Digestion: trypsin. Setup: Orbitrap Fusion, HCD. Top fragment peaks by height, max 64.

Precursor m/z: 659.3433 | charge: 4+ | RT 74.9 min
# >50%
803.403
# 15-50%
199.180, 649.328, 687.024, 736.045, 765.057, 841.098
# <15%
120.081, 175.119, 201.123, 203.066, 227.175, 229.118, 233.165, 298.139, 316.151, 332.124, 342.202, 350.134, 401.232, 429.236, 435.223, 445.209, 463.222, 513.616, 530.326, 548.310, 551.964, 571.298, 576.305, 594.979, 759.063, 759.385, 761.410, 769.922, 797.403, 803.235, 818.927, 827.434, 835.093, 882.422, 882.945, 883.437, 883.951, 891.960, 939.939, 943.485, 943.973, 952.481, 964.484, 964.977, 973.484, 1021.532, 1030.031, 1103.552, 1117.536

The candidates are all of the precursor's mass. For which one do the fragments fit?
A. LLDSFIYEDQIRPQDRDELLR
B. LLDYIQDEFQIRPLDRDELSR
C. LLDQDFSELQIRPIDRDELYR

Which one? A, LLDSFIYEDQIRPQDRDELLR. b and y ions matched in the spectrum: 24 for A, 6 for B and 6 for C.

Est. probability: 99%
Peak assignments:
120.081 → F immonium
175.119 → y1
199.180 → a2
201.123 → int LD-CO
203.066 → int DS
227.175 → b2
229.118 → int LD
298.139 → int LDS-H2O
316.151 → int LDS
332.124 → int DSF-H2O
342.202 → b3
350.134 → int DSF
401.232 → y6++
429.236 → b4
513.616 → y12+++
530.326 → y4
548.310 → a5
551.964 → y13+++
571.298 → y9++
576.305 → b5
594.979 → y14+++
649.328 → y15+++
687.024 → y16+++
736.045 → y17+++
761.410 → y12-NH3++
765.057 → y18+++
769.922 → y12++
803.403 → y19+++
818.927 → y13-NH3++
827.434 → y13++
841.098 → y20+++
882.945 → y14-H2O++
883.437 → y14-NH3++
891.960 → y14++
964.484 → y15-H2O++
964.977 → y15-NH3++
973.484 → y15++
1021.532 → y16-NH3++
1030.031 → y16++
1103.552 → y17++
1117.536 → b18++